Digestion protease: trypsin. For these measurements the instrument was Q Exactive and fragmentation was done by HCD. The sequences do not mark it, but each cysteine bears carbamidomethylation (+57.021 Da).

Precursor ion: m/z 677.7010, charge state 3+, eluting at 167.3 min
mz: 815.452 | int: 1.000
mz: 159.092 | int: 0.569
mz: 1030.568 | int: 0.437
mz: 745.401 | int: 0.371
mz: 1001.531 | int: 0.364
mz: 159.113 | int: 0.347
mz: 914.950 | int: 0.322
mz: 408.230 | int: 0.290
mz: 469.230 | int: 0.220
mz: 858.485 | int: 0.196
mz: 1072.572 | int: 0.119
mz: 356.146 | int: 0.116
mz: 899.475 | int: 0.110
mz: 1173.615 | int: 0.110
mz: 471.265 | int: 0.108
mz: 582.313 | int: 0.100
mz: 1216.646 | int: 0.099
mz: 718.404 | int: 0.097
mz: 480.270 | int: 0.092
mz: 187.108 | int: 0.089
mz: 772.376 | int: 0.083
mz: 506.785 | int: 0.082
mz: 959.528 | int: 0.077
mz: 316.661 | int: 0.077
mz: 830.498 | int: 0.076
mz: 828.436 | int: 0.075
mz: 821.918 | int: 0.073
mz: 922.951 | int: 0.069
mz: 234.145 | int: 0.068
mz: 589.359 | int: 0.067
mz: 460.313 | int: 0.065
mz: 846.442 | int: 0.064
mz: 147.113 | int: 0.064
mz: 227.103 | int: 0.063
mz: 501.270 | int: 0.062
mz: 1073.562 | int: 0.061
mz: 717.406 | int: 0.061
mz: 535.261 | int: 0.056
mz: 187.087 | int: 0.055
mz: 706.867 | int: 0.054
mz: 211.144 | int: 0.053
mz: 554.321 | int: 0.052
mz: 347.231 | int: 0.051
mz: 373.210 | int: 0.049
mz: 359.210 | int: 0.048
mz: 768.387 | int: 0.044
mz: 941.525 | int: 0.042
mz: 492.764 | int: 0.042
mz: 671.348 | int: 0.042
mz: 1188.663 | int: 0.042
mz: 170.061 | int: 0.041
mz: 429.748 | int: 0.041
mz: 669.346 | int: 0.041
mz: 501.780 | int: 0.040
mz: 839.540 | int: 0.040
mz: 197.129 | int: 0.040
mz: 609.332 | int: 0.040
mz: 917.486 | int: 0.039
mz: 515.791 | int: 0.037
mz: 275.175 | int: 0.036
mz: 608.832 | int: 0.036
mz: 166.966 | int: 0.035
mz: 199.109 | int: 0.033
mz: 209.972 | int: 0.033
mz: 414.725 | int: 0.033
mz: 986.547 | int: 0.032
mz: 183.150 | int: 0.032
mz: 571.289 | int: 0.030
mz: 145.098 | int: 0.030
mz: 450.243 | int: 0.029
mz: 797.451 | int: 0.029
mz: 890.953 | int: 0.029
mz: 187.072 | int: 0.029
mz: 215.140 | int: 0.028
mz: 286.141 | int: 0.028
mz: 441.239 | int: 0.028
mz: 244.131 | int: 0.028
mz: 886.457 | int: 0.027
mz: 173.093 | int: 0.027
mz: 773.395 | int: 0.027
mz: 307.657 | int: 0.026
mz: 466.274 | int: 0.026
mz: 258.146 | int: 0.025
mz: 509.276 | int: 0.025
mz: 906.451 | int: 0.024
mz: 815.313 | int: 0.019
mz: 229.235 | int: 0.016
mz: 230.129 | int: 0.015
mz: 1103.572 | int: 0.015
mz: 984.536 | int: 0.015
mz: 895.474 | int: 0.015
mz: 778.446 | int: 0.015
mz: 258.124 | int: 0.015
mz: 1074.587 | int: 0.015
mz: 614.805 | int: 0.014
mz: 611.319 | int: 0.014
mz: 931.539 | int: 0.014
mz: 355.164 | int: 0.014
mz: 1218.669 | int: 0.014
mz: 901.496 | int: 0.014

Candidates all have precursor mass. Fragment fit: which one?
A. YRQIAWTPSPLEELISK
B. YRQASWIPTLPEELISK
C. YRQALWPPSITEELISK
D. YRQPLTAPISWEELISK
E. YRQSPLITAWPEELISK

E, namely YRQSPLITAWPEELISK.

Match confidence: very strong, 99%
Annotation:
145.10 → int. TA-CO
147.11 → y1
159.09 → Imm-W
173.09 → int. TA
183.15 → int. PL-CO
197.13 → int. IT-H2O
199.11 → int. PE-CO
211.14 → int. PL
215.14 → int. IT
227.10 → int. PE
230.13 → int. AW-CO
234.15 → y2
258.12 → int. AW
307.66 → b5-H2O²⁺
316.66 → b5²⁺
347.23 → y3
356.15 → int. PEE
373.21 → b6²⁺
408.23 → y7²⁺
429.75 → b7²⁺
460.31 → y4
469.23 → int. PEEL
471.27 → b8-H2O²⁺
480.27 → b8²⁺
492.76 → y8-NH3²⁺
501.27 → y8²⁺
506.79 → b9-H2O²⁺
515.79 → b9²⁺
535.26 → b4
582.31 → int. PEELI
589.36 → y5
608.83 → b10²⁺
609.33 → b10²⁺ M+1
669.35 → int. PEELIS
717.41 → a6
718.40 → y6
745.40 → b6
797.45 → y7-H2O
815.45 → y7
858.49 → b7
899.48 → b15²⁺
931.54 → a8
941.53 → b8-H2O
959.53 → b8
1001.53 → y8
1030.57 → b9
1072.57 → y9
1173.62 → y10
1216.65 → b10